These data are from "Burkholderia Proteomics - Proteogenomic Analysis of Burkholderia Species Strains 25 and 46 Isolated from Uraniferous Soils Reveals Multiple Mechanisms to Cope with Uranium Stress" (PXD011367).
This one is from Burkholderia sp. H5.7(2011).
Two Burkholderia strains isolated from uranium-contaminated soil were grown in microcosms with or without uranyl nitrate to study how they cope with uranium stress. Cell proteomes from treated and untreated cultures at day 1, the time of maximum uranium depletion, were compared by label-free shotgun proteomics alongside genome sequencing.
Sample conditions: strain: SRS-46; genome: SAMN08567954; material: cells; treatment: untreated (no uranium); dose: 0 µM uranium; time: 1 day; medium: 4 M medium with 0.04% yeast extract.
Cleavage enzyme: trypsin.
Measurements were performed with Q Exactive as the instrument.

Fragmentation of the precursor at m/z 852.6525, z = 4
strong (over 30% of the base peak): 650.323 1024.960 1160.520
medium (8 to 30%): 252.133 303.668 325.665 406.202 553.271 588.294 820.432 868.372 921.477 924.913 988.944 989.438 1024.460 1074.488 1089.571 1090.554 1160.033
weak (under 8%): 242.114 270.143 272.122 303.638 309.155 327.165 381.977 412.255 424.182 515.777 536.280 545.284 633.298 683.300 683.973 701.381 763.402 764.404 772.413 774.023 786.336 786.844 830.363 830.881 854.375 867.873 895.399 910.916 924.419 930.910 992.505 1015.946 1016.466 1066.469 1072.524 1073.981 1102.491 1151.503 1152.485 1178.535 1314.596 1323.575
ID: STAEGETGH(cam)AHGHLEYLEAVGDPATGLPFGSSR
How sure: 10%
Also possible: STAEGETGHAH(cam)GHLEYLEAVGDPATGLPFGSSR, probability 10%; STAEGETGHAHGH(cam)LEYLEAVGDPATGLPFGSSR, probability 10%; anything else, probability 70%
Observed mass: 3406.581 Da
Interpreted peaks for the first candidate:
- 406.202: y4
- 553.271: y5
- 650.323: y6
- 325.665: y6^2
- 763.402: y7
- 820.432: y8
- 921.477: y9
- 992.505: y10
- 1089.571: y11
- 545.284: y11^2
- 786.336: b15^2
- 867.873: b16^2
- 924.419: b17^2
- 988.944: b18^2
- 1024.460: b19^2
- 683.300: b19^3
- 1073.981: b20^2
- 1102.491: b21^2
- 1160.033: b22^2
- 633.298: y6-NH3
- 1072.524: y11-NH3
- 536.280: y11-H2O^2
- 242.114: b3-H2O
- 252.133: internal PAT-H2O
- 270.143: internal PAT
- 272.122: internal VGD
- 327.165: internal PATG
- 786.844: b15^2 13C
- 868.372: b16^2 13C
- 989.438: b18^2 13C
- 1024.960: b19^2 13C